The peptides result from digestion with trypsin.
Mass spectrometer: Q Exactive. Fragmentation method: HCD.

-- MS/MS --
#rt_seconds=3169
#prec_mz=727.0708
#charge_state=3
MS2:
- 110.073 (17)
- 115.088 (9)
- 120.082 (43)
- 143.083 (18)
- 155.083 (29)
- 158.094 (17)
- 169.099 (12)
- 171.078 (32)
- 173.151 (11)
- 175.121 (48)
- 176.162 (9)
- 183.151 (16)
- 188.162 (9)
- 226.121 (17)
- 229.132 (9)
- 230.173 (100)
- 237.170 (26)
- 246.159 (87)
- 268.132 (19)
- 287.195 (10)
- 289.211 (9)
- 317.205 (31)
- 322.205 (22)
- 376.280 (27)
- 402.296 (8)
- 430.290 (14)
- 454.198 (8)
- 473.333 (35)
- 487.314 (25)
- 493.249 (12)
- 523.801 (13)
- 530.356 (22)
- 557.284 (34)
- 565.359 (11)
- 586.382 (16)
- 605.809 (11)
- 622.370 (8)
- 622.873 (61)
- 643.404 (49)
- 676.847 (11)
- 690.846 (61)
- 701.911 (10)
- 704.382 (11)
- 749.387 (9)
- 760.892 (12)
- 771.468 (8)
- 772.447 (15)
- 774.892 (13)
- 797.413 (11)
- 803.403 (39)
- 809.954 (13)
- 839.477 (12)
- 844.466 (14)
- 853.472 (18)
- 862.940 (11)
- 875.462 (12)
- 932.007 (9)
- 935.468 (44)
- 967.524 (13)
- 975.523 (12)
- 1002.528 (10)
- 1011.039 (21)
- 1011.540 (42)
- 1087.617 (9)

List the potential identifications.
(tmt)-SLGVGEK(tmt)DWTSSVEAR
Confidence in the match: near certain, 99%

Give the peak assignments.
158.094 -> y(1)-17 | 175.121 -> y(1) | 229.132 -> y(2)-17 | 230.173 -> cleaved tag | 246.159 -> y(2) | 289.211 -> a(1) | 317.205 -> b(1) | 402.296 -> a(2) | 430.290 -> b(2) | 487.314 -> b(3) | 565.359 -> b(7)(2+) | 586.382 -> b(4) | 622.873 -> b(8)(2+) | 643.404 -> b(5) | 704.382 -> y(10)(2+) | 749.387 -> y(7) | 772.447 -> b(6) | 797.413 -> y(12)(2+) | 809.954 -> b(11)(2+) | 844.466 -> b(12)-18(2+) | 853.472 -> b(12)(2+) | 875.462 -> y(14)(2+) | 932.007 -> y(15)(2+) | 935.468 -> y(8) | 967.524 -> b(14)(2+)

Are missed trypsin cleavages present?
After K7; 1 in total.

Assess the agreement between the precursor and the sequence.
The computed m/z is 727.0635; the error is therefore +10.1 ppm.

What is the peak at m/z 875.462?
The signal at m/z 875.462 corresponds to y(14)(2+), namely the last 14 residues (GVGEKDWTSSVEAR), charge 2+.